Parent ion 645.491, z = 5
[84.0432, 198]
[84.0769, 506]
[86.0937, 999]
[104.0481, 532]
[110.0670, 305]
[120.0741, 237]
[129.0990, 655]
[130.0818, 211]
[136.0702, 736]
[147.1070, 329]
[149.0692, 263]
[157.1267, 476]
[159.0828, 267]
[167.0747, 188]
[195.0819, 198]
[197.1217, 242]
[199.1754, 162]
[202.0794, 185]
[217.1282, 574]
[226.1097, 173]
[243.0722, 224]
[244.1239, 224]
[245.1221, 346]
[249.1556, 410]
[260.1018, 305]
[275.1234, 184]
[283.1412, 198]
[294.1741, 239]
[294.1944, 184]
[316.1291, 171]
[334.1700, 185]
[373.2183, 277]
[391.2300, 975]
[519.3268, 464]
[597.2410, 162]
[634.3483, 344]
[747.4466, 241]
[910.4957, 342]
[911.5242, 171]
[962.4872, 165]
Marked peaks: 86.0937 is L/I immonium; 391.2300 is y3; 519.3268 is y4; 634.3483 is y5; 910.4957 is y7; 260.1018 is b2; 373.2183 is y3-18; 747.4466 is y6; 294.1741 is y2; 84.0432 is E-18 immonium; 334.1700 is int. GLY; 597.2410 is b11^2
Peptide: MQEASNGKDTMT[+79.9663]GHWEIM[+15.9949]GLYIDKPFK
Confidence in the match: very low, 30%
Alternative assignments: MQEAS[+79.9663]NGKDTMTGHWEIM[+15.9949]GLYIDKPFK (very low, 30%); MQEASNGKDT[+79.9663]MTGHWEIM[+15.9949]GLYIDKPFK (very low, 20%); MQEASNGKDTM[+15.9949]T[+79.9663]GHWEIMGLYIDKPFK (very low, 5%)
Too few site-determining ions to place the modification firmly.
Protein match: Phosphopentomutase (drm, P46353); Position in protein: 78-104; Taxon: Bacillus subtilis; Observed mass: 3222.419 Da

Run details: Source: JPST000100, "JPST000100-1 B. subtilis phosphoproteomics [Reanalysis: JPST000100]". The sample analysed here came from Bacillus subtilis. Sample details: extract: phosphopeptide enrichment. enzyme=trypsin. Spectra from TripleTOF 5600.